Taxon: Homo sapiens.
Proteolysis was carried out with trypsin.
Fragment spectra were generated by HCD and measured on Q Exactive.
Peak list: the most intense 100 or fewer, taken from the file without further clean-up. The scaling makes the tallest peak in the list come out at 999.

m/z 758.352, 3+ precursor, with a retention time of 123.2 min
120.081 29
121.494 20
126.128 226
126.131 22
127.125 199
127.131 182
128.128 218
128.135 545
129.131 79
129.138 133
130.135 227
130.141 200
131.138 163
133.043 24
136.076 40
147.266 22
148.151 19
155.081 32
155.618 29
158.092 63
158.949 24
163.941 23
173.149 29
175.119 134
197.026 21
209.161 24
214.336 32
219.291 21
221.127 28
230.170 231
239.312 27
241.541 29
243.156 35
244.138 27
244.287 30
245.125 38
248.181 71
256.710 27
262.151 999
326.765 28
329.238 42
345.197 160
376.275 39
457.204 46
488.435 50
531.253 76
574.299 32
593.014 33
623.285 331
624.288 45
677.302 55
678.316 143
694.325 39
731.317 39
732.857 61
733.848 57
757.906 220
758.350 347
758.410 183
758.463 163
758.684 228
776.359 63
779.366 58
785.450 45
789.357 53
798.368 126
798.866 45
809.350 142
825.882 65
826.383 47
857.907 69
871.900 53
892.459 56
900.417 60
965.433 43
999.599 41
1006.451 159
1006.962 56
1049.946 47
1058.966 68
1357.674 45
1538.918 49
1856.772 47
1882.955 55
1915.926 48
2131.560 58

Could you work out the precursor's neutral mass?
Neutral mass = 3 × (m/z − 1.00728) = 2272.034 Da.

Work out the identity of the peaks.
120.08 = F immonium, 126.13 = tag reporter, 126.13 = tag reporter, 127.13 = tag reporter, 127.13 = tag reporter, 128.13 = tag reporter, 128.14 = tag reporter, 129.13 = tag reporter, 129.14 = tag reporter, 130.14 = tag reporter, 130.14 = tag reporter, 131.14 = tag reporter, 133.04 = C(cam) immonium, 136.08 = Y immonium, 155.08 = GP internal, 158.09 = y1-NH3, 175.12 = y1, 230.17 = cleaved tag, 244.14 = y2-H2O, 245.13 = y2-NH3, 262.15 = y2, 345.20 = b1, 457.20 = y4-NH3, 531.25 = y5, 623.29 = b3, 624.29 = b3 M+1, 678.32 = y6, 694.33 = b4, 732.86 = y12 2+, 758.35 = prec 3+, 758.68 = prec 3+ M+1, 779.37 = y7, 789.36 = b11-H2O 2+, 798.37 = b11 2+, 798.87 = b11 2+ M+1, 809.35 = b5, 825.88 = y14 2+, 826.38 = y14 2+ M+1, 871.90 = b12 2+, 892.46 = y8, 900.42 = b13 2+, 965.43 = b6, 1006.45 = b15 2+

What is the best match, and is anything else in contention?
[TMT6plex]-DYDADRQC[Carbamidomethyl]QLTFGPDSR
ID confidence: 99%

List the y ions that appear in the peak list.
y1, y2, y5, y6, y7, y8, y12 and y14.

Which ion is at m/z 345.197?
At m/z 345.197 the ion is b1, which denotes the first residue (D), charge 1+.